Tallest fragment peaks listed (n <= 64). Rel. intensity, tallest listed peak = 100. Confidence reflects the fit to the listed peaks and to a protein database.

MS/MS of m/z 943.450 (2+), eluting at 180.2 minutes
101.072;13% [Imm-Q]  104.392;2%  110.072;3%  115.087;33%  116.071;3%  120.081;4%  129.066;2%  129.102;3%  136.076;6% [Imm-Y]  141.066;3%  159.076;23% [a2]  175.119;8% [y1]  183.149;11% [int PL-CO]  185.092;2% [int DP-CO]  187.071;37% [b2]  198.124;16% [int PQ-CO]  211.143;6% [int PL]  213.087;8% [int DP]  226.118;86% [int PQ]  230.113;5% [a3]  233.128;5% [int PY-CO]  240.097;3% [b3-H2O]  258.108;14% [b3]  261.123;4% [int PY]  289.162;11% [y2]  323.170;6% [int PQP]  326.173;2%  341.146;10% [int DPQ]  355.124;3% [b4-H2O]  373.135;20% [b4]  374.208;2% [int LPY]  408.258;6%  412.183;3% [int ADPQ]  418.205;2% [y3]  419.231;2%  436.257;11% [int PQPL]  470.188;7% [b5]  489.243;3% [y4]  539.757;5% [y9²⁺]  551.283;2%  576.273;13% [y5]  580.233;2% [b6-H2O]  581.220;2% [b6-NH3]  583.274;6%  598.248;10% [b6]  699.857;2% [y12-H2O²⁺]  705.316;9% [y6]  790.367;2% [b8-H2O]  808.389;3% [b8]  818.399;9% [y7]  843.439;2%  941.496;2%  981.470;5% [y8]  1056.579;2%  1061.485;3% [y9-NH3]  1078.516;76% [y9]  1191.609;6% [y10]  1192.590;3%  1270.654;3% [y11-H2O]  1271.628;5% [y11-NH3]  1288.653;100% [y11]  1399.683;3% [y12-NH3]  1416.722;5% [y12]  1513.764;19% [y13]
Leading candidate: DAADPQPLPYLESAENR - near certain, 99%
Calculated mass: 1884.8854 Da; Share of listed intensity explained: 88%; Backbone bonds with an ion: 15 of 16; Observed mass: 1884.885 Da; Order not shown by the fragments: D1-A2

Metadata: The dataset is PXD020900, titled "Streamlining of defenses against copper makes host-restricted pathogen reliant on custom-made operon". Organism(s): Bordetella bronchiseptica. Sample conditions: material: cells; medium: Stainer-Scholte medium. Digest: trypsin. Measurements were performed with Q Exactive as the instrument.